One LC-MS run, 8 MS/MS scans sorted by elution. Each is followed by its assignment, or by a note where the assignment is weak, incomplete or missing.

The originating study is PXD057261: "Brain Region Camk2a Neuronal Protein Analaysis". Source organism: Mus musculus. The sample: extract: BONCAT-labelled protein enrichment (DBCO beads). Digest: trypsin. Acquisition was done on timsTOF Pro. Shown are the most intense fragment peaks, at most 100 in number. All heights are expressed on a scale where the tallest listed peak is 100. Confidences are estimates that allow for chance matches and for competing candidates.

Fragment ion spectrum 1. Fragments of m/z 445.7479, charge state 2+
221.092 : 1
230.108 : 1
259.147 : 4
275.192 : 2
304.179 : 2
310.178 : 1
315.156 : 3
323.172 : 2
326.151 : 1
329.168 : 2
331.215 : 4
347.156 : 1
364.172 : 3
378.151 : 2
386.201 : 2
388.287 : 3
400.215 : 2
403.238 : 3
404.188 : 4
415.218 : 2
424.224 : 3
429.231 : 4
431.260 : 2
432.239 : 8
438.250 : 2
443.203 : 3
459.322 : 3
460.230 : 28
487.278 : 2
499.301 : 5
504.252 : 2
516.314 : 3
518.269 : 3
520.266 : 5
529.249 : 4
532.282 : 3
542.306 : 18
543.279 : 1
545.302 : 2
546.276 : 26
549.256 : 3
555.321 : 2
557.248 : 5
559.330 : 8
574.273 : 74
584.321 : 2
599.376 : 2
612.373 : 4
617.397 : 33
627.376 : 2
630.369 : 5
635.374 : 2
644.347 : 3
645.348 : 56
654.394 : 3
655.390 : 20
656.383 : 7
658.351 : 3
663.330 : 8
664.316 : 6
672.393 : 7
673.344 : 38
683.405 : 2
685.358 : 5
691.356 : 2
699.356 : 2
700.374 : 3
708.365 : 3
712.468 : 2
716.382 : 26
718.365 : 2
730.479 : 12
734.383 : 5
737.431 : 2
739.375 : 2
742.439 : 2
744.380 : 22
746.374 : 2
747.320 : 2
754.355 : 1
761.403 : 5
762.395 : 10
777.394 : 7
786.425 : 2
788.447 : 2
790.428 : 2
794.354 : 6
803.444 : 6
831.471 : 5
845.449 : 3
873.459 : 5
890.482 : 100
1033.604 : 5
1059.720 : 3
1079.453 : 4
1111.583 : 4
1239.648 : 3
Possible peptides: unidentified

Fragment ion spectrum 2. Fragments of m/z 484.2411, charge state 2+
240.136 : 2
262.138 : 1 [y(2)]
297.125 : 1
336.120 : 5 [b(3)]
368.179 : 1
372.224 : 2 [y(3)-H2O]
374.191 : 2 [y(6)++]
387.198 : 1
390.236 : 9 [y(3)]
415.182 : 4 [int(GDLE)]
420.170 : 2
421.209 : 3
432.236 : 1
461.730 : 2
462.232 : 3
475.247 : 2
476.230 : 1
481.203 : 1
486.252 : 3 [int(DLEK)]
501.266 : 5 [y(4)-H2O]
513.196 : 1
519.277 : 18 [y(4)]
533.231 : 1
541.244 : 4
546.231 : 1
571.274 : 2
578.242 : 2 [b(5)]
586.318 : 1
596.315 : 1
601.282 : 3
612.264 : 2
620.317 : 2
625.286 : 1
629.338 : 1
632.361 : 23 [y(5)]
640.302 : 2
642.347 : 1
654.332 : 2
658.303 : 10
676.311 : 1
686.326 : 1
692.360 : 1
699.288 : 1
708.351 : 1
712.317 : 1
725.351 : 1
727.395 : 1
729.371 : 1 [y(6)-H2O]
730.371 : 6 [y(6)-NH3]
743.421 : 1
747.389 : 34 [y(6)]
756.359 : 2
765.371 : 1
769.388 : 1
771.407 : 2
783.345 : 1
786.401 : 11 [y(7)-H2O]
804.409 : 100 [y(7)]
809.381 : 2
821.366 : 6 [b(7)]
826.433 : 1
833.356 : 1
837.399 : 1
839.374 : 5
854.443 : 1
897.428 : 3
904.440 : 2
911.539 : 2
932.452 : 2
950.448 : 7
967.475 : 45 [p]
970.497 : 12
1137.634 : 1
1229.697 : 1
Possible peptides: {"YGDLEKDK": 0.99}

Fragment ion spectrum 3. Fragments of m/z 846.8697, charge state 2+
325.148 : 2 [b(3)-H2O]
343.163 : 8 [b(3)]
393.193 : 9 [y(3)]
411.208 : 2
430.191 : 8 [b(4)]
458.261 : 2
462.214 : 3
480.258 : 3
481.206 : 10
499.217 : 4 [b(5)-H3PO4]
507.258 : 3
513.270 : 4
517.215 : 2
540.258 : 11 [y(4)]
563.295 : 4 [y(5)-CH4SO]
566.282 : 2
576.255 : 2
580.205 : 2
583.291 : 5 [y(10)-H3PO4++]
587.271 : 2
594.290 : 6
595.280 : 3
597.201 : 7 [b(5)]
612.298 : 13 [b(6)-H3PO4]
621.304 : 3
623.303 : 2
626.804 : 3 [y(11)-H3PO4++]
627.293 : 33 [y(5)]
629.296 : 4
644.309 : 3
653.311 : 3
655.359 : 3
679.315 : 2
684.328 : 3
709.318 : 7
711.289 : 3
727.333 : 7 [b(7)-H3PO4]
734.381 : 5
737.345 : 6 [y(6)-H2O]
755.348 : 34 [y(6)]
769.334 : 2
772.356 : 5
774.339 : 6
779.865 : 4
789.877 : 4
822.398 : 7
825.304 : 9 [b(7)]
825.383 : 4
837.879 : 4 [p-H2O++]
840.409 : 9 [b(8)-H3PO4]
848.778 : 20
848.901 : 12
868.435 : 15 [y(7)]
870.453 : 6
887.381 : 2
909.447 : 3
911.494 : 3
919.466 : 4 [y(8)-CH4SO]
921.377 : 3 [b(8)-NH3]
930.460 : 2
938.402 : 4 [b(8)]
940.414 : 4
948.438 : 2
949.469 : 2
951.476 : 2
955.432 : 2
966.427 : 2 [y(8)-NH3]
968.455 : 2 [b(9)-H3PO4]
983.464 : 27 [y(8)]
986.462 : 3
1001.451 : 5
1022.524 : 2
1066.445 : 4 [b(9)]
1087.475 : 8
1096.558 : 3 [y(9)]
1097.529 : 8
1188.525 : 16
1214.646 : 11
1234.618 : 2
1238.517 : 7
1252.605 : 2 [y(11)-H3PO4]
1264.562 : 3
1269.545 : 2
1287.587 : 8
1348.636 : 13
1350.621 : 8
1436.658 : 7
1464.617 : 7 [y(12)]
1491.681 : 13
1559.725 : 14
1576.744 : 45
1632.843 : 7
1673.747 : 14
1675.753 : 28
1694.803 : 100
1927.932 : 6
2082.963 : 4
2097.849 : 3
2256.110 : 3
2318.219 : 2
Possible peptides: {"DLNSS[Phospho]IDLQSFM[Oxidation]AR": 0.98}

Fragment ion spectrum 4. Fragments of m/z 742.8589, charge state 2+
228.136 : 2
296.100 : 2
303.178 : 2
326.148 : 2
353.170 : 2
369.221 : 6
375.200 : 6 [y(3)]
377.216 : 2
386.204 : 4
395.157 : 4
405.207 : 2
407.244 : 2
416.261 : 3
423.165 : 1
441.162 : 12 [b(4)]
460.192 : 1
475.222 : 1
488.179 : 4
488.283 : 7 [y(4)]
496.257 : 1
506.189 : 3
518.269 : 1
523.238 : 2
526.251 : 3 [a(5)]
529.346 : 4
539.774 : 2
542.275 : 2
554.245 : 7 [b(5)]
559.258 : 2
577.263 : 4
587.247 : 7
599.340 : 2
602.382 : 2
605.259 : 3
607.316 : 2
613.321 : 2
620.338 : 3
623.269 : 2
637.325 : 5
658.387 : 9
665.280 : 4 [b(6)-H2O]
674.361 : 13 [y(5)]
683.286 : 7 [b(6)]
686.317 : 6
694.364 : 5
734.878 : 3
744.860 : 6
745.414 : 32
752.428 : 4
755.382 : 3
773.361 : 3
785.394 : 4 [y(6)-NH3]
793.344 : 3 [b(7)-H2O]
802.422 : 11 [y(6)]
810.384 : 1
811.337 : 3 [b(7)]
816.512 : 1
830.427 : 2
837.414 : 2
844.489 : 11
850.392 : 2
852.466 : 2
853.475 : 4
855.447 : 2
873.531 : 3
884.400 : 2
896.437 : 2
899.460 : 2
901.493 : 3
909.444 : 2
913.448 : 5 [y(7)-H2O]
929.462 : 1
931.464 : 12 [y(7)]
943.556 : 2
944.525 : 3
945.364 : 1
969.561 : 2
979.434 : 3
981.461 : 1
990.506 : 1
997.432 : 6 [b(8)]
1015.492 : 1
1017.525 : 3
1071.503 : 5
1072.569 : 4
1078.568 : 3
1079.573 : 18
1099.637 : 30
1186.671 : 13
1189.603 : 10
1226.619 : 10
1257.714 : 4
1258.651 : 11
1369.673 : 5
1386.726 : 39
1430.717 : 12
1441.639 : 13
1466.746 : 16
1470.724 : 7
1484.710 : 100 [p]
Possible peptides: {"EVDD[Dehydrated]LEQWIAER": 0.35, "EVD[Dehydrated]DLEQWIAER": 0.35, "E[Dehydrated]VDDLEQWIAER": 0.15}
The fragments leave the site open.

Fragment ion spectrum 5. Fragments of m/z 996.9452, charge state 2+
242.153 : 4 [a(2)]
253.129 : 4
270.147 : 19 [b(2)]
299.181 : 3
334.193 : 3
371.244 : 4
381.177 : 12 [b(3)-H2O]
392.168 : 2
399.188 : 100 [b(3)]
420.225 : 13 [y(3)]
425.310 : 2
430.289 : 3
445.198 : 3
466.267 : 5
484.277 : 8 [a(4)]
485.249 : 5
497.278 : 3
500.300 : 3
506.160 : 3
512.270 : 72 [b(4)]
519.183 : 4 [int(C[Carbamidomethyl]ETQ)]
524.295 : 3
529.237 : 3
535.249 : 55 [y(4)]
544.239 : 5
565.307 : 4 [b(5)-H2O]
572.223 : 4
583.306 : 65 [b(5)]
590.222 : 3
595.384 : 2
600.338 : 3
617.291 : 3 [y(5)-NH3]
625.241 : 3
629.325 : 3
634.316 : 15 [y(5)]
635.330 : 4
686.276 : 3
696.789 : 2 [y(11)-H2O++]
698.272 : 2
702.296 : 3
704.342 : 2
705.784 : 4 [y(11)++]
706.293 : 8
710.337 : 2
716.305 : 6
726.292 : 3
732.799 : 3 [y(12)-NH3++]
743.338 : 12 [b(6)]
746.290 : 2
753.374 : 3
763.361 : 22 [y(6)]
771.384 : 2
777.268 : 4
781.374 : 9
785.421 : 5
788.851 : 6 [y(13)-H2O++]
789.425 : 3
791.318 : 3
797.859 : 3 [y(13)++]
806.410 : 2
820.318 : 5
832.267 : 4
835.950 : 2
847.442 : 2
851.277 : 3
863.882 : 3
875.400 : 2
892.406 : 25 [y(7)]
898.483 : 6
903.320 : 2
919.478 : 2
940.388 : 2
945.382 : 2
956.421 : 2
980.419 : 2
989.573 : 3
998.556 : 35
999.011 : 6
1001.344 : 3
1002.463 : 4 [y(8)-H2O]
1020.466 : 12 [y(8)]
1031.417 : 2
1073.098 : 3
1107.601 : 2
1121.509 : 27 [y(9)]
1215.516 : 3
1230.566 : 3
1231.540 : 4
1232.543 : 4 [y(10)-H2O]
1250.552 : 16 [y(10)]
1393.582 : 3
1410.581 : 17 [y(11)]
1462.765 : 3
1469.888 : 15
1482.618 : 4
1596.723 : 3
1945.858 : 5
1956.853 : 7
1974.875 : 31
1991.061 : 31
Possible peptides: {"[Formyl]-QLELAC[Carbamidomethyl]ETQEEVDSWK": 0.90}

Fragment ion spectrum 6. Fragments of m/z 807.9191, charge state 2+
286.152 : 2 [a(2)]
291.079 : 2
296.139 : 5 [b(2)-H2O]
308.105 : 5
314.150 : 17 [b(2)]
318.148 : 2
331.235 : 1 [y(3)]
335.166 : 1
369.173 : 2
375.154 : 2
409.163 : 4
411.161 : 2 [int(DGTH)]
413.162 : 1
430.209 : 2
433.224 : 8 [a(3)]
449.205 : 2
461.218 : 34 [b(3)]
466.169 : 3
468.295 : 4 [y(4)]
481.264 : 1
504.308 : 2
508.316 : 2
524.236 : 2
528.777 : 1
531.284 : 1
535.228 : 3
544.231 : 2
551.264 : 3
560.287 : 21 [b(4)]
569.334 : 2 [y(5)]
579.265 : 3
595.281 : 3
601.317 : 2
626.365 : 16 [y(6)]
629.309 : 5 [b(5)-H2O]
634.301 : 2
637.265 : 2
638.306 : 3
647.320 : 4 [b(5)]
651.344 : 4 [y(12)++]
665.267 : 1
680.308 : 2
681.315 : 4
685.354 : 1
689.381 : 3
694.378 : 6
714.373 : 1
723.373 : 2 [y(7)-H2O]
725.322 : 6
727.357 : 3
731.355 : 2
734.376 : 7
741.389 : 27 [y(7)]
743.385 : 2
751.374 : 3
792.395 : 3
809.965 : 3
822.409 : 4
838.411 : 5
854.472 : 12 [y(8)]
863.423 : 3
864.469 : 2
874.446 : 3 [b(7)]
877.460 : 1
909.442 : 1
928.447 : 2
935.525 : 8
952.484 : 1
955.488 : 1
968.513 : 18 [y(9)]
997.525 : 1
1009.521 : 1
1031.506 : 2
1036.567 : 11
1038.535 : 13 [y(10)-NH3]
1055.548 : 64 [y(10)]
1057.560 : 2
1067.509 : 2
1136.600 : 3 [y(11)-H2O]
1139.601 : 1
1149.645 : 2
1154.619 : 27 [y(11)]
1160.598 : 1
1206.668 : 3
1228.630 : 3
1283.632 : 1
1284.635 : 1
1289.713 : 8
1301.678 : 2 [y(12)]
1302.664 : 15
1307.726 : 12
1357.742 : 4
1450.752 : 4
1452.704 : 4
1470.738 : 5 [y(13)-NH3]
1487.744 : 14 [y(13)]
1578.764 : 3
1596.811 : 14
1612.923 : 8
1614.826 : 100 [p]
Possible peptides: {"[Formyl]-VWFVSNIDGTHIAK": 0.90}

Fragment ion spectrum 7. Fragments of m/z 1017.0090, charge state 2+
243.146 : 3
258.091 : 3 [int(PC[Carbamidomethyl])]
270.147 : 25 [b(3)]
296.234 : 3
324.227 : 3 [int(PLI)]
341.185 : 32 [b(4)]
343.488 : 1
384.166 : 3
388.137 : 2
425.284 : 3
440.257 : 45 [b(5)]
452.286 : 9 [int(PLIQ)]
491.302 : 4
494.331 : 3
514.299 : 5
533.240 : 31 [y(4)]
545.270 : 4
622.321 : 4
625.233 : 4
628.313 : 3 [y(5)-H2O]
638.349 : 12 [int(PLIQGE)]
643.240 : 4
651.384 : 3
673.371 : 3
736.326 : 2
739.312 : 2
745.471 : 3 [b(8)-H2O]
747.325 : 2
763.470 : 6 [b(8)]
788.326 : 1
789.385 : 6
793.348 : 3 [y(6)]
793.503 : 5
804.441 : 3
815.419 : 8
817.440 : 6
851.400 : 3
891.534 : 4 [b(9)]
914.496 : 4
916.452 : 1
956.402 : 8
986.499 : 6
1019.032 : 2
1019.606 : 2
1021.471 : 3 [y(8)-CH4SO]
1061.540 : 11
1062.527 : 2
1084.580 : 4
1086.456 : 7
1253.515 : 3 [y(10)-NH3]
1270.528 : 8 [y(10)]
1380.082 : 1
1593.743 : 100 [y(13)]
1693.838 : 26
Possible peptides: {"[Formyl]-AIGAVPLIQGEYM[Oxidation]IPC[Carbamidomethyl]EK": 0.40}

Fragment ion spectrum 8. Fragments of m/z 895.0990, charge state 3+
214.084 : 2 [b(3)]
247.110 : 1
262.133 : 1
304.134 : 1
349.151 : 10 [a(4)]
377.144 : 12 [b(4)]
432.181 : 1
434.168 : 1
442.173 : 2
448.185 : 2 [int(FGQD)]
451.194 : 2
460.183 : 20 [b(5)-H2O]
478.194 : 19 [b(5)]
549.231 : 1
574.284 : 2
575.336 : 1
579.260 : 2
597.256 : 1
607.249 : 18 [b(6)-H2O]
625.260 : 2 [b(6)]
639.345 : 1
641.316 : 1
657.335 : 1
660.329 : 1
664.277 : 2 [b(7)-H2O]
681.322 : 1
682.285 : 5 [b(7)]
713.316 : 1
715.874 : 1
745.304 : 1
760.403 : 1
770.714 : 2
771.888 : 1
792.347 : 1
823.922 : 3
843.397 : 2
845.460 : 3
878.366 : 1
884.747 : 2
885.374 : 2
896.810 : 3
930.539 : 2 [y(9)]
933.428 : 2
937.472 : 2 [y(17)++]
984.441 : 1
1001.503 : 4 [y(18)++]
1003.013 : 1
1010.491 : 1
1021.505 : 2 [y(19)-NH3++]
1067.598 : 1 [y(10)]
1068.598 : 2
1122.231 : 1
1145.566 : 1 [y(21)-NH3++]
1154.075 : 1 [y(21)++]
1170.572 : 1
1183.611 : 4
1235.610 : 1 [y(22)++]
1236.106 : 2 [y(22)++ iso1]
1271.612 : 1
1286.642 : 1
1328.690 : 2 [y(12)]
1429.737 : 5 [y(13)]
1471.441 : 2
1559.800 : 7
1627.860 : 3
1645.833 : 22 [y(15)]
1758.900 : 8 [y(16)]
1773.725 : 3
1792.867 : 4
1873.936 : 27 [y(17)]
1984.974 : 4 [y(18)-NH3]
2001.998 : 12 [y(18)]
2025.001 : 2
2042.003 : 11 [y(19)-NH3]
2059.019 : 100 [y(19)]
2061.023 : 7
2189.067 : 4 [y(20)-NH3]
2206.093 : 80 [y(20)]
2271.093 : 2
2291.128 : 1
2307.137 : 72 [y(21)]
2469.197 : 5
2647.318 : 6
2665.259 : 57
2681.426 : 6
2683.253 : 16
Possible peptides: {"[Formyl]-GAGYTFGQDISETFNHANGLTLVSR": 0.90}